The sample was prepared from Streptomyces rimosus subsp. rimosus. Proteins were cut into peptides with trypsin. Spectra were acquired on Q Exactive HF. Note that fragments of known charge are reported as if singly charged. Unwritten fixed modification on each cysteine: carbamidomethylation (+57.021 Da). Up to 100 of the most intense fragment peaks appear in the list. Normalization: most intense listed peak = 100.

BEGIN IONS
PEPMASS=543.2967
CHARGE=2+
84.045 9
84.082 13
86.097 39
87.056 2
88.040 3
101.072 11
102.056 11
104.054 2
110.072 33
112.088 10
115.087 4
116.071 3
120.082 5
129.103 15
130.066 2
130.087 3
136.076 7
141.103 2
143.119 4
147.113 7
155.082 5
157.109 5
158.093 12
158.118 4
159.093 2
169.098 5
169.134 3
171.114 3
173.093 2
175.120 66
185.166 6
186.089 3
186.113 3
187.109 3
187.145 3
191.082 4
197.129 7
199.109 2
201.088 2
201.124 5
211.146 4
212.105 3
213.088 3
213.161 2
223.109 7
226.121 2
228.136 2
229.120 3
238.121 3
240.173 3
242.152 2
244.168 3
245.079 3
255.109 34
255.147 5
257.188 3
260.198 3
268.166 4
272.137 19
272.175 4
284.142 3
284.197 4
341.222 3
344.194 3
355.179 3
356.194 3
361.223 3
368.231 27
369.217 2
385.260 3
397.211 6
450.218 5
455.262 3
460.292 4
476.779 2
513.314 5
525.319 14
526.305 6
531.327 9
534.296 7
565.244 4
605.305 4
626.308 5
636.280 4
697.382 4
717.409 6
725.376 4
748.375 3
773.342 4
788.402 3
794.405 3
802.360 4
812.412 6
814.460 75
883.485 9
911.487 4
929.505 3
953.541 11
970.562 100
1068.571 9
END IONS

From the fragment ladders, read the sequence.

A precursor at m/z 543.2967 with charge 2+ means a neutral mass of 1084.579 Da.

y series, reading in from the C-terminus, initial value water plus a proton (19.018):
y1 175.120: +156.102 = R
y3 361.223: +186.103 = a gap (could be S + V, in either order)
y4 460.292: +99.069 = V
y5 531.327: +71.035 = A
y6 717.409: +186.082 = W
y7 814.460: +97.051 = P
y8 970.562: +156.102 = R
Beyond the last y ion, up to the whole peptide (MH+): 115.02 = D

Reading from the N-terminal end, the b series starts at a proton (1.007):
b2 272.137: +271.130 = a gap (could be D + R, in either order)
b? 626.308: +354.171 = a stretch of undetermined residues
b? 725.376: +99.068 = V
b? 812.412: +87.036 = S
b? 911.487: +99.075 = V
Between the last b ion and the whole peptide (MH+ - H2O): 156.09 = R

DRPWAVSVR matches; calculated mass 1084.578 Da.

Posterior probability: 99%
Explained peaks:
m/z 970.562: y8
m/z 814.460: y7
m/z 175.120: y1
m/z 255.109: b2-NH3
m/z 272.137: b2
m/z 158.093: y1-NH3
m/z 953.541: y8-NH3
m/z 112.088: immonium R-NH3
m/z 531.327: y5
m/z 883.485: a8
m/z 534.296: precursor-H2O++
m/z 717.409: y6
m/z 812.412: b7
m/z 626.308: b5
m/z 513.314: y5-H2O
m/z 157.109: y1-H2O
m/z 169.098: int. VS-H2O
m/z 697.382: a6
m/z 725.376: b6
m/z 911.487: b8
m/z 460.292: y4
m/z 143.119: int. AV-CO
m/z 794.405: b7-H2O
m/z 284.142: int. PW
m/z 355.179: int. PWA
m/z 171.114: int. AV
m/z 187.109: int. VS
m/z 344.194: y3-NH3
m/z 361.223: y3
m/z 88.040: a1
m/z 159.093: immonium W
m/z 476.779: y8-H2O++